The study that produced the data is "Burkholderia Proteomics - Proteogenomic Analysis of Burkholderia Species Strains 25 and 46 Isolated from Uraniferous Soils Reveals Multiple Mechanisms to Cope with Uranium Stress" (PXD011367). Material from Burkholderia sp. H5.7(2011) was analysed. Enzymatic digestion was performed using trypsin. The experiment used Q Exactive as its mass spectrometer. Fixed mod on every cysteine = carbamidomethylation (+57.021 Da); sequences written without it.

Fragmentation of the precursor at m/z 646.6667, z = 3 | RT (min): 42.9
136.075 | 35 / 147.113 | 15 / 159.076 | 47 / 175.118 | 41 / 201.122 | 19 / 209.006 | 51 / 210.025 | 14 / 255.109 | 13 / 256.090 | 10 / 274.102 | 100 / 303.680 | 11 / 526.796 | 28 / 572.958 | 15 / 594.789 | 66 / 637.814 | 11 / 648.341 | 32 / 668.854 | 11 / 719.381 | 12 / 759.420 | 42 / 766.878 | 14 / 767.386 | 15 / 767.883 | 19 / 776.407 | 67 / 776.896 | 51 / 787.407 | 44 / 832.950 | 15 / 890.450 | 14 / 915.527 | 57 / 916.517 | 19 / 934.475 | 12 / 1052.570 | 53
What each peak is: 175.12: y1; 915.53: y8; 1052.57: y9; 526.80: y9^2+; 668.85: y11^2+; 719.38: y12^2+; 776.41: y13^2+; 832.95: y14^2+; 890.45: y15^2+; 159.08: b2; 274.10: b3; 767.39: y13-H2O^2+; 767.88: y13-NH3^2+; 256.09: b3-H2O
ID: TGDINTFHHGITEILNR 0.99
Formula: C84H132N26O27
Bond coverage: 8 of 16